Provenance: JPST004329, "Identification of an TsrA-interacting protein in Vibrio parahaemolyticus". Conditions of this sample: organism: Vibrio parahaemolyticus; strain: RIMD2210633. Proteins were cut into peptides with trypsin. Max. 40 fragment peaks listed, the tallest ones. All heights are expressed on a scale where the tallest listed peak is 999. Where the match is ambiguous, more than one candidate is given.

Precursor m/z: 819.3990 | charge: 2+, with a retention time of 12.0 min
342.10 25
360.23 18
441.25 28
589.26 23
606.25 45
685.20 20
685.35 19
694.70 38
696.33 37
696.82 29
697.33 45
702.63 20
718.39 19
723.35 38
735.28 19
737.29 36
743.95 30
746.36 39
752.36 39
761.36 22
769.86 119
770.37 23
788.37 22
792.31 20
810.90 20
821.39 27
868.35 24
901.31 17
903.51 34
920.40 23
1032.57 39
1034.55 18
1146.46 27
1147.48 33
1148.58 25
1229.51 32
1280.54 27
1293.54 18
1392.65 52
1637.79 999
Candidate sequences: {"VFEDDEGKMNLNVK": 0.99}
Chemical formula: C70H112N18O25S
Monoisotopic mass: 1636.7767 Da
Bond coverage: 8 of 13
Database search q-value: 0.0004
Annotation:
  606.25 b5
  696.33 y12++
  696.82 b12++
  718.39 y6
  735.28 b6
  746.36 b13++
  761.36 y13-NH3++
  769.86 y13++
  792.31 b7
  903.51 y8
  920.40 b8
  1147.48 b10-H2O
  1637.79 precursor